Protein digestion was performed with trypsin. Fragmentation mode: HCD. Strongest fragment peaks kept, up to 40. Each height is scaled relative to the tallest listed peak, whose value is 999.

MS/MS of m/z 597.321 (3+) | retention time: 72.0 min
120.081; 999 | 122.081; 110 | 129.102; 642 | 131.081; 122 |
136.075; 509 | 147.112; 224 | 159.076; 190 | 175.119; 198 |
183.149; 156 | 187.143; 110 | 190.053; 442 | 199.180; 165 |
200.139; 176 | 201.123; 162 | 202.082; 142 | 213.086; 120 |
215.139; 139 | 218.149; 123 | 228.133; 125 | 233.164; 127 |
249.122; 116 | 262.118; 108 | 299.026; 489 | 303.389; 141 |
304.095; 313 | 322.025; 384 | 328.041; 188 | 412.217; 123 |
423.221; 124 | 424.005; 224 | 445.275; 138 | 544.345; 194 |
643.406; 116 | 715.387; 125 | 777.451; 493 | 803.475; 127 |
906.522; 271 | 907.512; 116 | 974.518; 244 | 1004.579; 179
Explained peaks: 147.112 [y1 +K] | 218.149 [y2 +A] | 445.275 [y4 +NI] | 544.345 [y5 +V] | 643.406 [y6 +V] | 974.518 [y9 +SDE] | 159.076 [b2 +SA] | 129.102 [y1-H2O] | 200.139 [y2-H2O] | 201.123 [y2-NH3] | 412.217 [b5-H2O] | 131.081 [a2]
Putative peptide: SAASIISSVSDEVVNIAK, 0.90
Modified residues: none; Monoisotopic mass: 1788.9469 Da; Intensity explained: 27%; Bond coverage: 7 of 17; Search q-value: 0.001; Precursor neutral mass: 1788.941 Da